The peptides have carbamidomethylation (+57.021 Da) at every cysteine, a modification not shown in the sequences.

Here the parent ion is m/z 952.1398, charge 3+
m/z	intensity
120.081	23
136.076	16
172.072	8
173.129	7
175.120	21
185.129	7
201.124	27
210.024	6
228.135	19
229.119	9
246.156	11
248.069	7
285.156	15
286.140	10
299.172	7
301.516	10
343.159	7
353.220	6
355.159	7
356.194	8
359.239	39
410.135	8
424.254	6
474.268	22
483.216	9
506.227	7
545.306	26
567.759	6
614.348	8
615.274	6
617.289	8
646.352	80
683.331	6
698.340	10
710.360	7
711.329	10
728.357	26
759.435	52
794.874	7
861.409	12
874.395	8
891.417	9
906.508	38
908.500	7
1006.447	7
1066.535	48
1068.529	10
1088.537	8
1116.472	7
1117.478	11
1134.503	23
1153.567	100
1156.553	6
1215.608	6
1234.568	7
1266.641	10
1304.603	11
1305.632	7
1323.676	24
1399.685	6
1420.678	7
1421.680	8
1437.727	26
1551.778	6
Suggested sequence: DLGSQNLYDAGVALNGLSCFITADLAR
Certainty: 99%
Matched intensity: 83%
Bonds covered: 21 of 26
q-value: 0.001
Precursor neutral mass: 2853.398 Da
Termini: one end was not made by the enzyme
Stretches of unproven order: D1-L2, S4-N6, A10-G11, V12-A13
Fragment ions:
120.081	23	imm. F
136.076	16	imm. Y
172.072	8	NG internal
173.129	7	?
175.120	21	y1
185.129	7	AL internal
201.124	27	a2
210.024	6	?
228.135	19	NL internal
229.119	9	b2
246.156	11	y2
248.069	7	SC internal
285.156	15	LNG internal
286.140	10	b3
299.172	7	ALN internal
301.516	10	?
343.159	7	DAGV internal
353.220	6	?
355.159	7	b4-H2O
356.194	8	QNL internal
359.239	39	y3
410.135	8	?
424.254	6	?
474.268	22	y4
483.216	9	b5-H2O
506.227	7	NLYD internal
545.306	26	y5
567.759	6	?
614.348	8	?
615.274	6	b6
617.289	8	?
646.352	80	y6
683.331	6	?
698.340	10	?
710.360	7	?
711.329	10	b7-NH3
728.357	26	b7
759.435	52	y7
794.874	7	?
861.409	12	?
874.395	8	b8-NH3
891.417	9	b8
906.508	38	y8
908.500	7	?
1006.447	7	b9
1066.535	48	y9
1068.529	10	?
1088.537	8	?
1116.472	7	?
1117.478	11	b11-NH3
1134.503	23	b11
1153.567	100	y10
1156.553	6	?
1215.608	6	?
1234.568	7	?
1266.641	10	y11
1304.603	11	b13
1305.632	7	?
1323.676	24	y12
1399.685	6	b14-H2O
1420.678	7	y13-NH3
1421.680	8	y13-NH3 isotope
1437.727	26	y13
1551.778	6	?

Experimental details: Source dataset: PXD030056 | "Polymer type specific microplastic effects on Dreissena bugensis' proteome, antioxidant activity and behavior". The origin of the sample is Dreissena rostriformis bugensis. Conditions of this sample: material: digestive gland. Cleaved with trypsin. The mass spectrometer was Q Exactive HF-X.